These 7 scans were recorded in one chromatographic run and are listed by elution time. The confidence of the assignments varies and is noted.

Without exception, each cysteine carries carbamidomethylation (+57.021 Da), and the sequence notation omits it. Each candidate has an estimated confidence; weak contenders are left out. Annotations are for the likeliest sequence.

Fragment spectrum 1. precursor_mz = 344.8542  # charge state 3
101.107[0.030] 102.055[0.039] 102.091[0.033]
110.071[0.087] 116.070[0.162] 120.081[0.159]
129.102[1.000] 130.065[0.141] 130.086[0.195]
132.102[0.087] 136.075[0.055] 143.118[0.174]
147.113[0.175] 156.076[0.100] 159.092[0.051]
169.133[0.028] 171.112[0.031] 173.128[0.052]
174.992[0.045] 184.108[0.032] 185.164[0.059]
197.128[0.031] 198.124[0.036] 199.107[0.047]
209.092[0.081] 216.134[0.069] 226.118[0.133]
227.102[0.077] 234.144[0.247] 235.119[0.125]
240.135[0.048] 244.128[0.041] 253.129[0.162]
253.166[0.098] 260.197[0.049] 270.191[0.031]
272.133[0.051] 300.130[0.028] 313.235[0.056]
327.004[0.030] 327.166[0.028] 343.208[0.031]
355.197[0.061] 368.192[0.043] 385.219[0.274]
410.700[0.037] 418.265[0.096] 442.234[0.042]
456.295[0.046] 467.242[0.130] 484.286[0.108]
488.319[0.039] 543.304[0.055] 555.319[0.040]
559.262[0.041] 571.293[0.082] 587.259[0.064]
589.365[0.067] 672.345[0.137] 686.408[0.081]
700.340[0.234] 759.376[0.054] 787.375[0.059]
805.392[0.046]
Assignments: [(147.113, "y1 +K"), (234.144, "y2 +S"), (410.700, "y6++"), (467.242, "y7++ +I"), (484.286, "b4"), (129.102, "y1-H2O"), (130.086, "y1-NH3"), (216.134, "y2-H2O"), (185.164, "a2"), (456.295, "a4"), (101.107, "Imm-K"), (102.055, "Imm-E"), (159.092, "Imm-W")]
Candidate: VIRDWESK
Posterior probability: 0.99
Matched intensity: 36%; Bonds covered: 5 of 7; Organism: Bacillus subtilis; Order not shown by the fragments: R3-D4, W5-E6

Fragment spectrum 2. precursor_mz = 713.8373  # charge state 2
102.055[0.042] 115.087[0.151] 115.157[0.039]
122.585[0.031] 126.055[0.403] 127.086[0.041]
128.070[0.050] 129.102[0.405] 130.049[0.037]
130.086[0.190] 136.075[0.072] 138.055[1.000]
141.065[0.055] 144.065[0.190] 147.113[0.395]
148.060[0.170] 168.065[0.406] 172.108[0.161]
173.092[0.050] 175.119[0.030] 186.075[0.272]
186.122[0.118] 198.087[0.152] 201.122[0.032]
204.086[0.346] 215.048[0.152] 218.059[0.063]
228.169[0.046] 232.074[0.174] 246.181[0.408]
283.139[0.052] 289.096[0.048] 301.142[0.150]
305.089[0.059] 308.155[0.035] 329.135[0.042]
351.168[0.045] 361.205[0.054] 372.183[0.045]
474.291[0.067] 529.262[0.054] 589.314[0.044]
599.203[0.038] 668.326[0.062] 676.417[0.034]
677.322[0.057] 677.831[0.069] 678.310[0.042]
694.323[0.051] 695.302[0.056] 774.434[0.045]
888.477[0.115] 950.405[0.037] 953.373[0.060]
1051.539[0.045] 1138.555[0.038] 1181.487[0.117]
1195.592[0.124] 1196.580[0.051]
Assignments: [(147.113, "y1 +K"), (246.181, "y2 +V"), (361.205, "y3 +N[Deamidated]"), (474.291, "y4 +I"), (589.314, "y5 +D"), (774.434, "y7 +GK"), (888.477, "y8 +N"), (1051.539, "y9 +Y"), (1195.592, "y11 +GS"), (678.310, "y12++ +C"), (232.074, "b2 +AC"), (289.096, "b3 +G"), (953.373, "b9"), (1181.487, "b11 +IN[Deamidated]"), (129.102, "y1-H2O"), (130.086, "y1-NH3"), (228.169, "y2-H2O"), (305.089, "internal CGS"), (136.075, "Imm-Y")]
Candidate: ACGSYNGKDIN[Deamidated]VK
Posterior probability: 0.99
Matched intensity: 34%; Bonds covered: 11 of 12; Organism: Bacillus subtilis; Order not shown by the fragments: G7-K8

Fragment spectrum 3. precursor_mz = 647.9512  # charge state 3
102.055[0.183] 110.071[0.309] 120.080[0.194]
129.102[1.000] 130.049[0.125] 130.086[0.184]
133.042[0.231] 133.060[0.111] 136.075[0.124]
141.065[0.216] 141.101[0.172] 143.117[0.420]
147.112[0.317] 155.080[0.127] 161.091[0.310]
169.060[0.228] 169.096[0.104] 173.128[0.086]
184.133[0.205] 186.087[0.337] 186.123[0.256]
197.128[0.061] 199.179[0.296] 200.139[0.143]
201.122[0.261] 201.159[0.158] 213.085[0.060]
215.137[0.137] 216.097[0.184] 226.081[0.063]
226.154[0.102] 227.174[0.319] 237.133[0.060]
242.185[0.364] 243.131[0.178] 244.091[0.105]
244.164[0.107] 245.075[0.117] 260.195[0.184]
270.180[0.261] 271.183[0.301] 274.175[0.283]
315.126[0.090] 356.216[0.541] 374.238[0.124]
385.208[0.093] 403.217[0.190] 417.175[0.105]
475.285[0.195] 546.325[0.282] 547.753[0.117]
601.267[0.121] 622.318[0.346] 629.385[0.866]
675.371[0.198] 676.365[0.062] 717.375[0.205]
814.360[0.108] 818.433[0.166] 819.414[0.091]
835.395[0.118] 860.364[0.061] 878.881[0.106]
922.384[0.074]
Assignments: [(147.112, "y1 +K"), (260.195, "y2 +I"), (374.238, "y3 +N"), (475.285, "y4 +T"), (546.325, "y5 +A"), (675.371, "y6 +Q[Deamidated]"), (835.395, "y7 +C"), (814.360, "y13++"), (878.881, "y14++ +E"), (186.087, "b2 +AN"), (315.126, "b3 +E"), (129.102, "y1-H2O"), (130.086, "y1-NH3"), (242.185, "y2-H2O"), (169.060, "b2-NH3"), (601.267, "b5-NH3"), (860.364, "b7-NH3"), (102.055, "Imm-E"), (120.080, "Imm-F"), (133.042, "Imm-C(cam)")]
Candidate: ANEFRVCDDCQ[Deamidated]ATNIK
Posterior probability: 0.99
Matched intensity: 35%; Bonds covered: 9 of 15; Organism: Bacillus subtilis; Order not shown by the fragments: A1-N2, F4-D9

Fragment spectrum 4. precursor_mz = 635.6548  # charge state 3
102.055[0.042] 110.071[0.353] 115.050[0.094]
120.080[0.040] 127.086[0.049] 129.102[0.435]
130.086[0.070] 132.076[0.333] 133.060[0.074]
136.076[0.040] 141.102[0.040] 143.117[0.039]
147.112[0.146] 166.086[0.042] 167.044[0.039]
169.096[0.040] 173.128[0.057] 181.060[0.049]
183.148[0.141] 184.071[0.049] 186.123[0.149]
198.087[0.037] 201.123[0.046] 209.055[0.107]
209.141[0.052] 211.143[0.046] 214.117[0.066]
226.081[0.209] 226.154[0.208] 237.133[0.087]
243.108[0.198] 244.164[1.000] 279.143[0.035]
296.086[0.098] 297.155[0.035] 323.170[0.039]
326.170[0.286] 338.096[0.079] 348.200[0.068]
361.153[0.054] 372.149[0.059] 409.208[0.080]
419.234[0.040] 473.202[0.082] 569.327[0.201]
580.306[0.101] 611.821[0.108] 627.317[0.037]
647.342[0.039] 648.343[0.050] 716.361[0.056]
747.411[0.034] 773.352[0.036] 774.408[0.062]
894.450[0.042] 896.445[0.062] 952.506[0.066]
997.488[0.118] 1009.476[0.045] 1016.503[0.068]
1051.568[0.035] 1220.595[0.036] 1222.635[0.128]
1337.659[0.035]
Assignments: [(147.112, "y1 +K"), (244.164, "y2 +P"), (569.327, "y5 +PLD"), (716.361, "y6 +M[Oxidation]"), (1016.503, "y9 +SNV"), (243.108, "b2 +NQ"), (372.149, "b3 +E"), (129.102, "y1-H2O"), (130.086, "y1-NH3"), (226.154, "y2-H2O"), (952.506, "y9-CH4SO"), (1051.568, "y10-CH4SO"), (226.081, "b2-NH3"), (773.352, "b7-NH3"), (326.170, "internal PLD"), (348.200, "internal PIH"), (361.153, "internal NVM[Oxidation]"), (473.202, "internal M[Oxidation]PLD"), (648.343, "internal PIHVSN"), (102.055, "Imm-E"), (110.071, "Imm-H")]
Candidate: NQEAPIHVSNVM[Oxidation]PLDPK
Posterior probability: 0.90
Matched intensity: 56%; Bonds covered: 7 of 16; Organism: Bacillus subtilis; Order not shown by the fragments: N1-Q2, A4-V8, S9-V11, P13-D15

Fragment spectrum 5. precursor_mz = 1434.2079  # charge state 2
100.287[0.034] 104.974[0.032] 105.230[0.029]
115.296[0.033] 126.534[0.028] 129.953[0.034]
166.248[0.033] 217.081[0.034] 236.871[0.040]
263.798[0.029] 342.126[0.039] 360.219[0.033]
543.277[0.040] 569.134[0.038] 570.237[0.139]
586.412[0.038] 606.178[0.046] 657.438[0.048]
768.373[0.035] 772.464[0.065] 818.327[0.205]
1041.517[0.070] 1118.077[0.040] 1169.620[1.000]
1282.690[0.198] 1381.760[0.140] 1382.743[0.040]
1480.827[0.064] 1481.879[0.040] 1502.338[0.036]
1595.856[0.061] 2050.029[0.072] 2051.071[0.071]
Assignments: [(586.412, "y5"), (657.438, "y6 +A"), (772.464, "y7 +D"), (1169.620, "y11"), (1282.690, "y12 +I"), (1381.760, "y13 +V"), (1480.827, "y14 +V"), (1595.856, "y15 +D"), (2050.029, "y19"), (543.277, "b5"), (818.327, "b7 +CD"), (217.081, "internal DT"), (342.126, "internal PDE"), (570.237, "internal PDEID")]
Candidate: IVDTNCDPDEIDVVIPANDDAIRAVK
Posterior probability: 0.90
Matched intensity: 74%; Bonds covered: 10 of 25; Organism: Bacillus subtilis; Order not shown by the fragments: I1-N5, C6-D7, P8-I11, P16-D19, I22-K26

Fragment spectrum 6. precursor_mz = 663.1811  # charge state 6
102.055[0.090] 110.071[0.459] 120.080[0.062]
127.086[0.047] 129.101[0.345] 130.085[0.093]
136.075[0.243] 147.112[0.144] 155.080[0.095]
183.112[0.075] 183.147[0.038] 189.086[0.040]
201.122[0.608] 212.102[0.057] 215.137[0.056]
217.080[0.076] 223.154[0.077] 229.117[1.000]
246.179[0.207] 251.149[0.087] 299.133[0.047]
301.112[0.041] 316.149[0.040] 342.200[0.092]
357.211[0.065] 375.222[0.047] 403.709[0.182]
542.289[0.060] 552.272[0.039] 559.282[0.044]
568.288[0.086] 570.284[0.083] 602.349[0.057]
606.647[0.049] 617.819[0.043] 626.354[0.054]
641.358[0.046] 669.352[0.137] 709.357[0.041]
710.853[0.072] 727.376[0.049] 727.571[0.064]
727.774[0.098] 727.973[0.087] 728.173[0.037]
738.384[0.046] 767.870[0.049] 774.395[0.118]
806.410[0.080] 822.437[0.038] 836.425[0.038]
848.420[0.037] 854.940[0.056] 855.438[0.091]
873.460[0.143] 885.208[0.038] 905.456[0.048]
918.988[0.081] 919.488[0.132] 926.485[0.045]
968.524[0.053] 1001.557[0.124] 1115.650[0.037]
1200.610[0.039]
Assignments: [(147.112, "y1 +K"), (246.179, "y2 +V"), (919.488, "y8"), (201.122, "b2 +TV"), (316.149, "b3 +D"), (1200.610, "b22++"), (129.101, "y1-H2O"), (130.085, "y1-NH3"), (183.112, "b2-H2O"), (102.055, "Imm-E"), (136.075, "Imm-Y")]
Candidate: TVDADYVLITVGRRPN[Deamidated]TDELGLEQVGIEMTDRGIVK
Posterior probability: 0.40
Competing matches: TVDADYVLITVGRRPNTDELGLEQ[Deamidated]VGIEMTDRGIVK (0.15)

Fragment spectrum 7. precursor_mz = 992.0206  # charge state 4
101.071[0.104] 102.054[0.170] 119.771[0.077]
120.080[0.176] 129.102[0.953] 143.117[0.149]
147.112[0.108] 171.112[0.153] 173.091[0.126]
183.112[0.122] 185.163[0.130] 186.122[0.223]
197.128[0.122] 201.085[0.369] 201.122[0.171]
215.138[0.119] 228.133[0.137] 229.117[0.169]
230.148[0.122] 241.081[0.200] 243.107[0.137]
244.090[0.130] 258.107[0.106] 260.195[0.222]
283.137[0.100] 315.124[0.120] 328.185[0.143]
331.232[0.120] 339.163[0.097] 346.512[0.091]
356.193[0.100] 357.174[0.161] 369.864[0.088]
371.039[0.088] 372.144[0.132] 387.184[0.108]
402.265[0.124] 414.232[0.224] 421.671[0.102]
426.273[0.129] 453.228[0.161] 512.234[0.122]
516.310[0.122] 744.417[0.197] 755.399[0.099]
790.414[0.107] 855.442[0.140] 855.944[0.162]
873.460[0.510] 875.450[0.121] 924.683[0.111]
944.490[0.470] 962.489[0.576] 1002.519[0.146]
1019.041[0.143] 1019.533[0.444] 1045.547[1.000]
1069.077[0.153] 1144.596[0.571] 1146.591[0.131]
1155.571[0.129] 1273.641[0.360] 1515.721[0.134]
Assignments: [(147.112, "y1 +K"), (260.195, "y2 +L"), (331.232, "y3 +A"), (402.265, "y4 +A"), (516.310, "y5 +N"), (744.417, "y7 +EV"), (873.460, "y8 +E"), (944.490, "y9 +A"), (1045.547, "y10 +T"), (1144.596, "y11 +V"), (1273.641, "y12 +E"), (186.122, "b2 +GK"), (414.232, "b4 +LN[Deamidated]"), (755.399, "b15++"), (855.442, "b17++ +SL"), (962.489, "b19++ +VD"), (1019.041, "b20++ +L"), (129.102, "y1-H2O"), (328.185, "internal LVD"), (339.163, "internal ELN-H2O"), (357.174, "internal ELN"), (101.071, "Imm-Q"), (102.054, "Imm-E"), (855.944, "b17++ 13C")]
Candidate: GKLN[Deamidated]GGAM[Oxidation]RVPTPNVSLVDLVAELNQEVTAEEVNAALK isolated at M+1
Posterior probability: 0.35
Competing matches: GKLN[Deamidated]GGAM[Oxidation]RVPTPNVSLVDLVAELN[Deamidated]QEVTAEEVNAALK (0.25); GKLN[Deamidated]GGAM[Oxidation]RVPTPNVSLVDLVAELNQ[Deamidated]EVTAEEVNAALK (0.10); GKLN[Deamidated]GGAM[Oxidation]RVPTPN[Deamidated]VSLVDLVAELNQEVTAEEVNAALK (0.10)
Organism: Bacillus subtilis

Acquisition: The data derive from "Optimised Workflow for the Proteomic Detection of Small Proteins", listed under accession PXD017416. The biological source of the sample is Bacillus subtilis subsp. subtilis str. 168. Experimental condition: strain: 168 trp+; material: cells (intracellular proteins); extract: Lys-C digest; method: Q Exactive, HCD. Ions fragmented via HCD.